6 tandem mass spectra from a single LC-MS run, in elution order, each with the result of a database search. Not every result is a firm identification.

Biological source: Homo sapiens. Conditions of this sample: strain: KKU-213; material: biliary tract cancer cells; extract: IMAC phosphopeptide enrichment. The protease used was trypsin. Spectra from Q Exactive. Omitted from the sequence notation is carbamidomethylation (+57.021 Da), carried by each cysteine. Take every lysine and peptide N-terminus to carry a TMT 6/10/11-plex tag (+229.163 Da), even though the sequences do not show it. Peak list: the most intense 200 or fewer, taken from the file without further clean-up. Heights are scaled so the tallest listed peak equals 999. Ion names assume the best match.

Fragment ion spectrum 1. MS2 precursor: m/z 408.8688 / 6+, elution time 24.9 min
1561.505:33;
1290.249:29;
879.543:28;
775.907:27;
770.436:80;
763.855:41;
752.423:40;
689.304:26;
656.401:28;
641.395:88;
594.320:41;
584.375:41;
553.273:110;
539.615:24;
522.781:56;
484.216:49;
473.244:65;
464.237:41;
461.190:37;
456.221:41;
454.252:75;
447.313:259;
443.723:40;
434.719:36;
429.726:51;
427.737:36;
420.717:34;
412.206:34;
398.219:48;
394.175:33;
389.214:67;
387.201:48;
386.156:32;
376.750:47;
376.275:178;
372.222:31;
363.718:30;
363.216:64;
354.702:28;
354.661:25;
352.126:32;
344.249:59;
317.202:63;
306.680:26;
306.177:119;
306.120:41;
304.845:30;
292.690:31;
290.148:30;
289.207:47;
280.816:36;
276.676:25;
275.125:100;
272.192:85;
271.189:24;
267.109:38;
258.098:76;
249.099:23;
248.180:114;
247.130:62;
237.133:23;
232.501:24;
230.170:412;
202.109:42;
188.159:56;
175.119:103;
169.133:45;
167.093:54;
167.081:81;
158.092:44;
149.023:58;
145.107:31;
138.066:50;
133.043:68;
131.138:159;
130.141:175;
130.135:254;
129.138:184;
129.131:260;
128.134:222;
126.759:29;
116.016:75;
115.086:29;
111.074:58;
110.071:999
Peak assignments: 110.071 is immonium H, 230.170 is cleaved tag, 129.131 is tag reporter, 447.313 is y2, 130.135 is tag reporter, 128.134 is tag reporter, 129.138 is tag reporter, 376.275 is y1, 130.141 is tag reporter, 131.138 is tag reporter, 641.395 is y4, 770.436 is y5, 454.252 is y6++, 133.043 is immonium C(cam), 317.202 is b1, 111.074 is immonium H M+1, 522.781 is y7++, 289.207 is a1, 584.375 is y3, 443.723 is b6-H3PO4++, 752.423 is y5-H2O, 461.190 is internal HHEG, 292.690 is y3++
First choice: SSS[Phospho]RPCSPVHHHEGHAK (40%) / SS[Phospho]SRPCSPVHHHEGHAK (30%) / SSSRPCS[Phospho]PVHHHEGHAK (25%)

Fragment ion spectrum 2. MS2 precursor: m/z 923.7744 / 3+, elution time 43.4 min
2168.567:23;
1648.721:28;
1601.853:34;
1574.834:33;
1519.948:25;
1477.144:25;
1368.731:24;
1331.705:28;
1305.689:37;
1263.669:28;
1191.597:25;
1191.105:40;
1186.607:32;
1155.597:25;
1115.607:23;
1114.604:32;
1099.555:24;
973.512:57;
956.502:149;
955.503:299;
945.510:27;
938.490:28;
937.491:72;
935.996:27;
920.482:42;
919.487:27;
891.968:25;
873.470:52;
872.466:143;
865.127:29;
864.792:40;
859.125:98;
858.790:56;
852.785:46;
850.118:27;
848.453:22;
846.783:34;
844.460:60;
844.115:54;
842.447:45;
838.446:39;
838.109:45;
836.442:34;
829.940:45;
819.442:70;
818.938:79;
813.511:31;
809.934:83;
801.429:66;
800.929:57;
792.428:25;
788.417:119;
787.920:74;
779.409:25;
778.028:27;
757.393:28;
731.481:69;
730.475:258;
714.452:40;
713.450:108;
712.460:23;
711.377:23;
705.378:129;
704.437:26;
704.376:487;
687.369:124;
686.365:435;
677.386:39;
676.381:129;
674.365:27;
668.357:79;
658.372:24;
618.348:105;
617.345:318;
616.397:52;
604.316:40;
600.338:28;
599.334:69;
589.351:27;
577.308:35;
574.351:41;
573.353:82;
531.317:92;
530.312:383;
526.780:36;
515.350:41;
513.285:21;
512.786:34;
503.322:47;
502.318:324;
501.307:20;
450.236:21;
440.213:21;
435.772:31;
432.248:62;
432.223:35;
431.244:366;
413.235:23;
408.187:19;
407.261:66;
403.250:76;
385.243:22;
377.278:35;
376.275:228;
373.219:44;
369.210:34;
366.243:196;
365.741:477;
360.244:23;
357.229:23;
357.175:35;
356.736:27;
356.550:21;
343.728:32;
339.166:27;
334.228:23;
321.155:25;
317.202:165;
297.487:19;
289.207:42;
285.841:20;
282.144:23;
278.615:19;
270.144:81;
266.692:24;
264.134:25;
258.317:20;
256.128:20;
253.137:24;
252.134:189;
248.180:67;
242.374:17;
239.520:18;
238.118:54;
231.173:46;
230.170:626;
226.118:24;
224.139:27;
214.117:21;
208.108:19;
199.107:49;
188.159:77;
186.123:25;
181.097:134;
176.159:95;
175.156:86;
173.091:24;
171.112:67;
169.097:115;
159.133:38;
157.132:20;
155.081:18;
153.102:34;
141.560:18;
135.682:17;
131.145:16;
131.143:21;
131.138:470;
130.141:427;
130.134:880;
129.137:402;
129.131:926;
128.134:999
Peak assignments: 128.134 is tag reporter, 129.131 is tag reporter, 130.134 is tag reporter, 230.170 is cleaved tag, 704.376 is b5, 365.741 is y4++, 131.138 is tag reporter, 686.365 is b5-H2O, 130.141 is tag reporter, 129.137 is tag reporter, 530.312 is b3, 431.244 is b2, 502.318 is a3, 617.345 is b4, 955.503 is b8-H3PO4, 730.475 is y4, 376.275 is y1, 366.243 is y4++ M+1, 252.134 is internal PTA-H2O, 317.202 is b1, 956.502 is b8-H3PO4 M+1, 872.466 is b7, 181.097 is internal PT-H2O, 676.381 is a5, 705.378 is b5 M+1, 687.369 is b5-H2O M+1, 169.097 is internal PA, 713.450 is y4-NH3, 618.348 is b4 M+1, 531.317 is b3 M+1, 809.934 is y14-H3PO4++, 270.144 is internal PTA, 403.250 is a2, 599.334 is b4-H2O, 731.481 is y4 M+1, 171.112 is internal PT-CO, 407.261 is y5-H3PO4++, 801.429 is b6, 432.248 is b2 M+1, 238.118 is internal SPA-H2O, 873.470 is b7 M+1, 616.397 is y3-NH3, 199.107 is internal PT, 503.322 is a3 M+1, 231.173 is cleaved tag M+1, 289.207 is a1, 515.350 is y2-NH3, 714.452 is y4-NH3 M+1, 677.386 is a5 M+1, 357.175 is internal PTAS, 377.278 is y1 M+1, 1186.607 is y8, 813.511 is y5-H3PO4, 600.338 is b4-H2O M+1, 589.351 is a4, 356.736 is y4-H2O++, 186.123 is internal NV-CO, 173.091 is internal TA, 253.137 is internal PTA-H2O M+1, 266.692 is y2++, 712.460 is y4-H2O, 357.229 is y4-NH3++, 413.235 is b2-H2O, 131.143 is tag reporter, 214.117 is internal NV, 256.128 is internal SPA, 155.081 is internal TA-H2O, 131.145 is tag reporter
First choice: SNVSSPAT[Phospho]PTASSSSSTT[Phospho]PTRK (85%)

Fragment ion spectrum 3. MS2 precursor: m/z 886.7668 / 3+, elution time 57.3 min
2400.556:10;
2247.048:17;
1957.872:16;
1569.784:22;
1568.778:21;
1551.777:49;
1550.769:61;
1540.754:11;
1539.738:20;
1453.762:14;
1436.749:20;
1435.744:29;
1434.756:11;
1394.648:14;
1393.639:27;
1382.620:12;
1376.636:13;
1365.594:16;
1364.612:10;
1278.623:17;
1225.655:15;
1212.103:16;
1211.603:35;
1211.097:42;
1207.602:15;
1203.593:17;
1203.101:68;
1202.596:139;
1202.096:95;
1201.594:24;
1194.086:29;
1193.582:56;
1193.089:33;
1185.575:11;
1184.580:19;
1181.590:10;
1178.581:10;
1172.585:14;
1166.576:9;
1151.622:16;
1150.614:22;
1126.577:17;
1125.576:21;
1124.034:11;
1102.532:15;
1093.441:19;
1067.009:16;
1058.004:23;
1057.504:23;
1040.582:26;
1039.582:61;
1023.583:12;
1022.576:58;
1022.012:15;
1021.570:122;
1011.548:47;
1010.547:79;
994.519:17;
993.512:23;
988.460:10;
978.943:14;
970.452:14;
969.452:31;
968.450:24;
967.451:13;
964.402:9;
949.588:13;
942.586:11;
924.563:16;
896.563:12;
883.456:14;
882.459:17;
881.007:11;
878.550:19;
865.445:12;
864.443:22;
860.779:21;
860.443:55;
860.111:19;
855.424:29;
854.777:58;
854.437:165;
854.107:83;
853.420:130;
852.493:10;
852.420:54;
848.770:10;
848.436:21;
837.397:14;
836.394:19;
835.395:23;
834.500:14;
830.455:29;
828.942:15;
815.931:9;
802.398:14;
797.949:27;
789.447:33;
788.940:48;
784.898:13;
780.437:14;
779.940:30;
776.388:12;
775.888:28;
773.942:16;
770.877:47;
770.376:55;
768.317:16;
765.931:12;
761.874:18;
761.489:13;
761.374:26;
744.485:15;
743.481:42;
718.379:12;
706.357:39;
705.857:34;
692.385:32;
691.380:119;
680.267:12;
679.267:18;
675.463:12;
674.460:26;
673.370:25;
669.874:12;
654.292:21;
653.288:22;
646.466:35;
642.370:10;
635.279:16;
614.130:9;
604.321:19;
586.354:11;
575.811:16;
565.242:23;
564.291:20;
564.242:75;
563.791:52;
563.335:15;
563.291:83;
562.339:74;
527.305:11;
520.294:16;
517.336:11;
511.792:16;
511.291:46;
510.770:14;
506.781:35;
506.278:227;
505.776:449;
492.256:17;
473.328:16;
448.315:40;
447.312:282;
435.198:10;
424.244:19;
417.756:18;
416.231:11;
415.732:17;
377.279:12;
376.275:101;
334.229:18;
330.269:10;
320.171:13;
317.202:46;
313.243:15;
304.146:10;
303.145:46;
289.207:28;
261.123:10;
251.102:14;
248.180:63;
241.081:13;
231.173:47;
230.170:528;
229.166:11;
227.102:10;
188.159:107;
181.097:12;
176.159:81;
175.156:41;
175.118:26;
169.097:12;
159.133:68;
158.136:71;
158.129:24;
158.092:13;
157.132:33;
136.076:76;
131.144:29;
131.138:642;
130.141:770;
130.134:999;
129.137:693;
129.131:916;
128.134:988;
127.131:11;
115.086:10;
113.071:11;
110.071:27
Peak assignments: 130.134 is tag reporter, 128.134 is tag reporter, 129.131 is tag reporter, 130.141 is tag reporter, 129.137 is tag reporter, 131.138 is tag reporter, 230.170 is cleaved tag, 505.776 is y6++, 447.312 is y2, 506.278 is y6++ M+1, 854.437 is p-H3PO4+++ M+1, 1021.570 is b5-H3PO4, 691.380 is y4, 376.275 is y1, 854.107 is p-H3PO4+++, 563.291 is y7++, 1010.547 is y6, 136.076 is immonium Y, 564.242 is internal DYRE, 562.339 is y3, 1550.769 is b10-H3PO4, 1022.576 is b5-H3PO4 M+1, 854.777 is p-H3PO4+++ M+2, 770.376 is y11++, 563.791 is y7++ M+1, 1551.777 is b10-H3PO4 M+1, 1011.548 is y6 M+1, 770.877 is y11++ M+1, 231.173 is cleaved tag M+1, 511.291 is b5-H3PO4++, 317.202 is b1, 743.481 is b3-H3PO4, 448.315 is y2 M+1, 706.357 is y10++ M+1, 646.466 is a2, 506.781 is y6++ M+2, 705.857 is y10++, 692.385 is y4 M+1, 131.144 is tag reporter, 830.455 is y5-NH3, 1435.744 is b9-H3PO4, 775.888 is b10-H3PO4++, 289.207 is a1, 761.374 is y11-H2O++, 674.460 is b2, 673.370 is y4-H2O, 1058.004 is b14-H3PO4++ M+1, 993.512 is y6-NH3, 565.242 is internal DYRE M+1, 1057.504 is b14-H3PO4++, 1150.614 is b6-H3PO4, 1125.576 is y7, 564.291 is y7++ M+2, 1539.738 is y11, 1436.749 is b9-H3PO4 M+1, 604.321 is b7-H3PO4++, 424.244 is y5++, 761.874 is y11-H2O++ M+1, 1126.577 is y7 M+1, 994.519 is y6-NH3 M+1, 415.732 is y5-NH3++, 511.792 is b5-H3PO4++ M+1, 575.811 is b6-H3PO4++, 1151.622 is b6-H3PO4 M+1, 744.485 is b3-H3PO4 M+1, 320.171 is internal YR, 377.279 is y1 M+1, 718.379 is b9-H3PO4++, 675.463 is b2 M+1, 776.388 is b10-H3PO4++ M+1, 1023.583 is b5-H3PO4 M+2, 1540.754 is y11 M+1, 127.131 is tag reporter, 416.231 is y5-NH3++ M+1, 435.198 is internal DYR
First choice: SKS[Phospho]YDEGLDDYREDAK (99%)

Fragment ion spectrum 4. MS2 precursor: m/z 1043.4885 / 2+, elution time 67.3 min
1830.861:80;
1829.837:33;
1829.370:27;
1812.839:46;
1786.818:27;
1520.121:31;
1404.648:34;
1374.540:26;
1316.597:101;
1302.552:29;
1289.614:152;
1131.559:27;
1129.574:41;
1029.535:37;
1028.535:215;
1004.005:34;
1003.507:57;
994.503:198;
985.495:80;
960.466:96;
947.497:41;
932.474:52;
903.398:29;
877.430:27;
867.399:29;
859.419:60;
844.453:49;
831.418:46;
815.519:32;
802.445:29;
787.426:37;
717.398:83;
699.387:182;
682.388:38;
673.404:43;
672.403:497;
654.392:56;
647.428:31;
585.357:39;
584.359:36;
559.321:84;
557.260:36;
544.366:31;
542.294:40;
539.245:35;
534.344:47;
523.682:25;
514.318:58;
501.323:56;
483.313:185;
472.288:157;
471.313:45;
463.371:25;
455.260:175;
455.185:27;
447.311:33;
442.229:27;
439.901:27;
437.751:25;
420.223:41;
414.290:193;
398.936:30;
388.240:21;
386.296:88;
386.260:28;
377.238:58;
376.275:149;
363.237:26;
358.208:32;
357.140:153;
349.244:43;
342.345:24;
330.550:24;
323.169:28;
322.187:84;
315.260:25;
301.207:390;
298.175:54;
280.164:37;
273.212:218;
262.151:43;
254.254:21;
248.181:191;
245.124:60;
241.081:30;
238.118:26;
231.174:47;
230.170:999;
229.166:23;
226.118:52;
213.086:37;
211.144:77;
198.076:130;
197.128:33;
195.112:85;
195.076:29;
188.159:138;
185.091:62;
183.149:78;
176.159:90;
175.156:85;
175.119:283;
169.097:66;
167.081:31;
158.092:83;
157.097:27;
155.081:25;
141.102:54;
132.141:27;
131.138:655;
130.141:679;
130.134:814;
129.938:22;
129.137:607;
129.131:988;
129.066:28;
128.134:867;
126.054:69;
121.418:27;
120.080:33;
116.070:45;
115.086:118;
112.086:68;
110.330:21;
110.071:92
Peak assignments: 230.170 is cleaved tag, 129.131 is tag reporter, 128.134 is tag reporter, 130.134 is tag reporter, 130.141 is tag reporter, 131.138 is tag reporter, 129.137 is tag reporter, 672.403 is y6, 301.207 is b1, 175.119 is y1, 273.212 is a1, 1028.535 is y10, 994.503 is p-H3PO4++, 414.290 is b2, 483.313 is b3-H2O, 699.387 is b5-H3PO4, 455.260 is y4-NH3, 472.288 is y4, 357.140 is internal PSGD, 1289.614 is y12, 1316.597 is b11-H3PO4, 960.466 is b7-H3PO4, 386.296 is a2, 559.321 is y5, 158.092 is y1-NH3, 183.149 is internal PL-CO, 211.144 is internal PL, 112.086 is immonium R-NH3, 185.091 is internal PS, 245.124 is y2-NH3, 859.419 is b6-H3PO4, 501.323 is b3, 654.392 is y6-H2O, 298.175 is internal LSP, 844.453 is y8, 231.174 is cleaved tag M+1, 262.151 is y2, 673.404 is y6 M+1, 1129.574 is y11, 542.294 is y5-NH3, 1029.535 is y10 M+1, 280.164 is internal LSP-H2O, 787.426 is y7, 584.359 is b4-H3PO4, 557.260 is internal PSGDLS, 1404.648 is y13, 358.208 is y3-NH3, 167.081 is internal PS-H2O, 132.141 is tag reporter M+1, 157.097 is internal PS-CO
First choice: ALST[Phospho]DCTPSGDLSPLSR (90%) / ALS[Phospho]TDCTPSGDLSPLSR (10%)

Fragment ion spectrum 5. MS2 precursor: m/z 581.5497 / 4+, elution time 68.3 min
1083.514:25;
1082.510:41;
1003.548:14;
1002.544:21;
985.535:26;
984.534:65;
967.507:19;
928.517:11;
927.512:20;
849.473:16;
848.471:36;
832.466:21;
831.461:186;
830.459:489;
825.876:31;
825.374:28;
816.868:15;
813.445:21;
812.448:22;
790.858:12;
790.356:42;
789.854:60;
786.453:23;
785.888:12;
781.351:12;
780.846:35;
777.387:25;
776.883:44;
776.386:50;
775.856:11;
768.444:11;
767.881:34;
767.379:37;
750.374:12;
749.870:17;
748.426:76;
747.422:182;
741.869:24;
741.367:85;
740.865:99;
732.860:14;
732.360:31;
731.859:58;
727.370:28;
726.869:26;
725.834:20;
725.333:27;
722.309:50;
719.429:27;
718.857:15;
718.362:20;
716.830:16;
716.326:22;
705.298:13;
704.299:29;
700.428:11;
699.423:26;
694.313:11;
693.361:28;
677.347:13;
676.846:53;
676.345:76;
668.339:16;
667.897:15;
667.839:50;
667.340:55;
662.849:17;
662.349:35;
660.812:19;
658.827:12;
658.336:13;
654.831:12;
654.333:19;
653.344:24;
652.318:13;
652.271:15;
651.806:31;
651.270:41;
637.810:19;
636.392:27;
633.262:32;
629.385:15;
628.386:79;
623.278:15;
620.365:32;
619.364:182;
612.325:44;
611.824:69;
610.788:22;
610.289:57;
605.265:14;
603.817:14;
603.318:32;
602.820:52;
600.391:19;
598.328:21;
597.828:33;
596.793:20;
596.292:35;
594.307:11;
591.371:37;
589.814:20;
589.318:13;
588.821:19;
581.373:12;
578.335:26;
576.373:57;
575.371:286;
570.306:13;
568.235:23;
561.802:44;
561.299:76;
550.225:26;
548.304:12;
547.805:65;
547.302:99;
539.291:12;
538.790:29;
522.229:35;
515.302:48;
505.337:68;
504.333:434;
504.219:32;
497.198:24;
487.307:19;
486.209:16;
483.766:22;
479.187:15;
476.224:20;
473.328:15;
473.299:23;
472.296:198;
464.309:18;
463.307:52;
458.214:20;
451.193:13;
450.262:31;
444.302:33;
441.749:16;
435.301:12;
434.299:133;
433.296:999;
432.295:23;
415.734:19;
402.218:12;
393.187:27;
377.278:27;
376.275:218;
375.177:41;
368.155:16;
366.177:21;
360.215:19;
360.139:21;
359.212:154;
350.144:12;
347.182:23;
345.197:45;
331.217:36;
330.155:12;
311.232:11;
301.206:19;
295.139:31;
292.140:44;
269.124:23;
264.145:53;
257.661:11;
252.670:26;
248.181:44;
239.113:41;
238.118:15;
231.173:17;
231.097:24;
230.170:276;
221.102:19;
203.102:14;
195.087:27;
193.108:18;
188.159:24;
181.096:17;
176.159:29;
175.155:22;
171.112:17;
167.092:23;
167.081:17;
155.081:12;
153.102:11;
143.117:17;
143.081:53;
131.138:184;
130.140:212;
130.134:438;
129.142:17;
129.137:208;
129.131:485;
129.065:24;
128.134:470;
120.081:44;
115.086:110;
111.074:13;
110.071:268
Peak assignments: 433.296 is y2, 830.459 is b5-H3PO4, 129.131 is tag reporter, 128.134 is tag reporter, 130.134 is tag reporter, 504.333 is y3, 575.371 is y4, 230.170 is cleaved tag, 110.071 is immonium H, 376.275 is y1, 130.140 is tag reporter, 129.137 is tag reporter, 472.296 is b2, 831.461 is b5-H3PO4 M+1, 131.138 is tag reporter, 747.422 is b4, 619.364 is b3, 359.212 is b1, 434.299 is y2 M+1, 115.086 is internal AA-CO, 740.865 is b11-H3PO4++, 741.367 is b11-H3PO4++ M+1, 561.299 is b8-H3PO4++, 676.345 is b10-H3PO4++, 748.426 is b4 M+1, 611.824 is b9-H3PO4++, 505.337 is y3 M+1, 984.534 is b7-H3PO4, 789.854 is b11++, 610.289 is b8++, 576.373 is y4 M+1, 676.846 is b10-H3PO4++ M+1, 143.081 is internal AA, 776.386 is b12-H3PO4++, 776.883 is b12-H3PO4++ M+1, 292.140 is internal PGH, 561.802 is b8-H3PO4++ M+1, 612.325 is b9-H3PO4++ M+1, 120.081 is immonium F, 790.356 is b11++ M+1, 239.113 is internal HT, 651.270 is internal PGHTEE, 1082.510 is b7, 591.371 is a3, 331.217 is a1, 522.229 is internal PGHTE, 780.846 is b11-H2O++, 444.302 is a2, 620.365 is b3 M+1, 651.806 is b9-H2O++, 825.876 is b12++ M+1, 825.374 is b12++, 195.087 is internal GH, 719.429 is a4, 377.278 is y1 M+1, 725.333 is b10++, 393.187 is internal PGHT, 252.670 is y3++, 985.535 is b7-H3PO4 M+1, 1083.514 is b7 M+1, 777.387 is b12-H3PO4++ M+2, 231.097 is internal TE, 497.198 is internal HTEE, 741.869 is b11-H3PO4++ M+2, 129.065 is internal AG, 167.092 is internal GH-CO, 473.299 is b2 M+1, 716.326 is b10-H2O++, 610.788 is b8++ M+1, 360.139 is internal TEE, 832.466 is b5-H3PO4 M+2, 725.834 is b10++ M+1, 927.512 is b6-H3PO4, 487.307 is y3-NH3, 660.812 is b9++, 360.215 is b1 M+1, 221.102 is internal HT-H2O, 143.117 is internal AV-CO, 171.112 is internal AV, 231.173 is cleaved tag M+1, 129.142 is tag reporter, 368.155 is internal HTE, 716.830 is b10-H2O++ M+1, 652.271 is internal PGHTEE M+1, 203.102 is internal TE-CO, 677.347 is b10-H3PO4++ M+2, 111.074 is immonium H M+1, 790.858 is b11++ M+2, 155.081 is internal PG, 350.144 is internal HTE-H2O, 781.351 is b11-H2O++ M+1, 435.301 is y2 M+2, 928.517 is b6-H3PO4 M+1
First choice: ELFQT[Phospho]PGHTEEAVAAGK (99%)

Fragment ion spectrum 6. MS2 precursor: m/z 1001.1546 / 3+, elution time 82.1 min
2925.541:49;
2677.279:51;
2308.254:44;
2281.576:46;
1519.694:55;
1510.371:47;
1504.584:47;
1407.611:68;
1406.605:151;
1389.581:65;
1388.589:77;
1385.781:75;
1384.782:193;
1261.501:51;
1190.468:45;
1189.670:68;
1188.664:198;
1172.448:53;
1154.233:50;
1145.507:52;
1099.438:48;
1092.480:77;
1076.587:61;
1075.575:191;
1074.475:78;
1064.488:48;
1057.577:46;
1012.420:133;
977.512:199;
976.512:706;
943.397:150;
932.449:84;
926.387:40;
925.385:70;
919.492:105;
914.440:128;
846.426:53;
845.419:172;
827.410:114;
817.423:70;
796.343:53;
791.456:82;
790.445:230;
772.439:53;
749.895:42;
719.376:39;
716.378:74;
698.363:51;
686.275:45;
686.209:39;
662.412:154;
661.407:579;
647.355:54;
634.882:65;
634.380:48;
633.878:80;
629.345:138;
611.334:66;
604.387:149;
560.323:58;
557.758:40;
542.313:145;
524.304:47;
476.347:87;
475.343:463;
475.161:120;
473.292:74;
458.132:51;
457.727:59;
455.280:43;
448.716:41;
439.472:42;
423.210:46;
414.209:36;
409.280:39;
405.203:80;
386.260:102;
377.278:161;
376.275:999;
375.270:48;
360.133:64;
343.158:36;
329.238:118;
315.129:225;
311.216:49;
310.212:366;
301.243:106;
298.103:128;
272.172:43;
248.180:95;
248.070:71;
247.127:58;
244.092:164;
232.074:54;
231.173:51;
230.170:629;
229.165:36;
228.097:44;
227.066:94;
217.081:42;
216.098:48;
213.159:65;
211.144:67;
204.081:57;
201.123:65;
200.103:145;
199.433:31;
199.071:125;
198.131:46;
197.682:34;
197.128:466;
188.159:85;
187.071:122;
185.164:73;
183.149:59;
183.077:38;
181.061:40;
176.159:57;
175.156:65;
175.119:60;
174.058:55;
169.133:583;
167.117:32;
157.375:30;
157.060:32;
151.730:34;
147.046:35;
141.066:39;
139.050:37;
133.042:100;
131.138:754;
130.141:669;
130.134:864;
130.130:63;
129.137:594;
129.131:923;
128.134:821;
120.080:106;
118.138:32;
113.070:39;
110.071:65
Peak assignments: 376.275 is y1, 129.131 is tag reporter, 130.134 is tag reporter, 128.134 is tag reporter, 131.138 is tag reporter, 976.512 is y7, 130.141 is tag reporter, 230.170 is cleaved tag, 129.137 is tag reporter, 169.133 is internal PV-CO, 661.407 is y4, 197.128 is internal PV, 475.343 is y2, 310.212 is internal LPV, 790.445 is y5, 315.129 is internal AQD, 977.512 is y7 M+1, 1188.664 is y9, 1384.782 is y11, 1075.575 is y8, 845.419 is b7-H3PO4, 244.092 is internal QD, 377.278 is y1 M+1, 662.412 is y4 M+1, 1406.605 is b12-H3PO4, 943.397 is b7, 604.387 is y3, 200.103 is internal AQ, 542.313 is b4-H2O, 629.345 is b5-H2O, 1012.420 is b8-H2O, 199.071 is internal ES-H2O, 187.071 is internal GE, 475.161 is internal CAQD, 329.238 is b1, 301.243 is a1, 919.492 is y6, 386.260 is b2, 133.042 is immonium C(cam), 476.347 is y2 M+1, 932.449 is b8-H3PO4, 1092.480 is b9-H3PO4, 1385.781 is y11 M+1, 473.292 is b3, 716.378 is b6-H3PO4, 185.164 is internal VL-CO, 248.070 is internal SC, 925.385 is b7-H2O, 1189.670 is y9 M+1, 1407.611 is b12-H3PO4 M+1, 211.144 is internal LP, 213.159 is internal VL, 360.133 is internal CAQ, 130.130 is tag reporter, 1076.587 is y8 M+1, 183.149 is internal LP-CO, 560.323 is b4, 204.081 is internal CA-CO, 1519.694 is b13-H3PO4, 232.074 is internal CA, 647.355 is b5, 772.439 is y5-H2O, 1172.448 is b9-H2O, 796.343 is b6-H2O, 846.426 is b7-H3PO4 M+1, 1261.501 is b10, 231.173 is cleaved tag M+1, 311.216 is internal LPV M+1, 216.098 is internal QD-CO, 1504.584 is b12, 1057.577 is y8-H2O, 198.131 is internal PV M+1, 1190.468 is b9, 455.280 is b3-H2O, 217.081 is internal ES, 926.387 is b7-H2O M+1, 409.280 is internal PVLV
First choice: VGSSSS[Phospho]ESCAQDLPVLVGEEGEVK (60%) / VGSSS[Phospho]SESCAQDLPVLVGEEGEVK (30%)